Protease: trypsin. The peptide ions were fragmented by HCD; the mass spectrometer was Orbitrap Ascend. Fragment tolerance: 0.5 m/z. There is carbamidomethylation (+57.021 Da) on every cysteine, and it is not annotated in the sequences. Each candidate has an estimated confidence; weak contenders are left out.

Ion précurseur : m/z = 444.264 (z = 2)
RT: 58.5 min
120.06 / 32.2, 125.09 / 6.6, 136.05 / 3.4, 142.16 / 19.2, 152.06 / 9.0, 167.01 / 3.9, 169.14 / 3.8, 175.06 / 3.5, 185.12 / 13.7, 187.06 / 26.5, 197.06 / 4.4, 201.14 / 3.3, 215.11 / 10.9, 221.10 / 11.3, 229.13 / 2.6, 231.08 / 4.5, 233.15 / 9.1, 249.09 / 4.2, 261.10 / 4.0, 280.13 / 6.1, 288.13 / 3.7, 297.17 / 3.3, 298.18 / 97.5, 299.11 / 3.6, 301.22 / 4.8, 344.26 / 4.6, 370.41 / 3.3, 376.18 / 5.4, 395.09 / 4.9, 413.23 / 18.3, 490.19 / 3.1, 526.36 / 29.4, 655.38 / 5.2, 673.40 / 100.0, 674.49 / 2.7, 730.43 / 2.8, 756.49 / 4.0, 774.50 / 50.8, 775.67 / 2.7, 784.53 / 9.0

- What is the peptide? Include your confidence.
  LTFLDLR(+10) [secure]

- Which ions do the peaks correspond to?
  673.40 [y(5)+]; 298.18 [y(2)+]; 774.50 [y(6)+]; 120.06 [imm(F)]; 526.36 [y(4)+]; 187.06 [a(2)+]; 413.23 [y(3)+]; 185.12 [y(1)+]; 215.11 [b(2)+]; 280.13 [y(2)-H2O+]; 655.38 [y(5)-H2O+]; 344.26 [b(3)-H2O+]; 197.06 [b(2)-H2O+]; 756.49 [y(6)-H2O+]; 775.67 [y(6)+ M+1]; 674.49 [y(5)+ M+1]